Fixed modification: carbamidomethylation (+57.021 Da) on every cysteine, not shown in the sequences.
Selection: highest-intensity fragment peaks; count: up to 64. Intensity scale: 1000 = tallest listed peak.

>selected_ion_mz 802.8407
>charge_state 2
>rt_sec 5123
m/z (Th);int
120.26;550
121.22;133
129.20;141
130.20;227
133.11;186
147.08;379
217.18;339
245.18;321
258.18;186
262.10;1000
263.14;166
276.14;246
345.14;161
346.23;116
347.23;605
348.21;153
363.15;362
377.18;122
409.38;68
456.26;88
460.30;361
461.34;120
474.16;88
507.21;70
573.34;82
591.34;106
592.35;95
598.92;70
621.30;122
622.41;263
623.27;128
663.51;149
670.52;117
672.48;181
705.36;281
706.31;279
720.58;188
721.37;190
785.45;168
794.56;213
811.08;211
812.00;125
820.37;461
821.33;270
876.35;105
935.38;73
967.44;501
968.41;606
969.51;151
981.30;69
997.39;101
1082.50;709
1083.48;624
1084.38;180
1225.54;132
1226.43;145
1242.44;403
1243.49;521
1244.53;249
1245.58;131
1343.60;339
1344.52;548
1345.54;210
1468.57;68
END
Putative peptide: FNTCDFDNMLAEK
Probability correct: 99%
PTMs: only the fixed ones
Chemical formula: C68H101N17O24S2
Calculated monoisotopic mass: 1603.6647 Da
Explained intensity: 44%
Source protein: Large ribosomal subunit protein uL16 (rpl10, Q7ZV96)
Organism: Danio rerio
Ion assignments:
147.08  y1
258.18  y2-18
262.10  b2
276.14  y2
345.14  b3-18
347.23  y3
363.15  b3
460.30  y4
461.34  y4 iso1
573.34  y5-18
591.34  y5
672.48  y11^2
705.36  y6
820.37  y7
821.33  y7 iso1
967.44  y8
997.39  b8-17
1082.50  y9
1225.54  y10-17
1242.44  y10
1343.60  y11

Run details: Species: Danio rerio. Recorded for this sample: material: extracellular vesicles. Digest: trypsin. Setup: LTQ Orbitrap, HCD. Fragment masses are of low resolution, good to about 0.5 m/z.